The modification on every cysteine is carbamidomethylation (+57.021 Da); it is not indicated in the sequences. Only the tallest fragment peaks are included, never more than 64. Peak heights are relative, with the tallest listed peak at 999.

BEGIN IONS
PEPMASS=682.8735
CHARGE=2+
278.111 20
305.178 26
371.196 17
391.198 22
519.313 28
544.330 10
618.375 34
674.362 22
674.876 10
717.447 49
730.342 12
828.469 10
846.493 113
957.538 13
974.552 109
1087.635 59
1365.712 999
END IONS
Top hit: YNLQEVVK(+86.04)SAK [good]
Formula: C61H101N15O20
Calculated monoisotopic mass: 1363.7347 Da
Matched intensity: 34%
Bonds covered: 7 of 10
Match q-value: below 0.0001
Protein's organism: Mus musculus
Observed mass: 1363.732 Da
Order taken from the database: Y1-N2, S9-K11
What each peak is: {"278.111": "b2", "305.178": "y3", "391.198": "b3", "519.313": "y4", "544.330": "y9++", "618.375": "y5", "674.362": "p-NH3++", "717.447": "y6", "730.342": "b6-NH3", "828.469": "y7-H2O", "846.493": "y7", "957.538": "y8-NH3", "974.552": "y8", "1087.635": "y9"}

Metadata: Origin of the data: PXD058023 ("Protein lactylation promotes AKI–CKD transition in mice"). The sample is from Mus musculus. Conditions of this sample: material: kidney. Peptides were generated by digestion with trypsin. The data come from timsTOF Pro. Peaks come from MaxQuant's processed lists, in which most multiply charged fragments are given as 1+.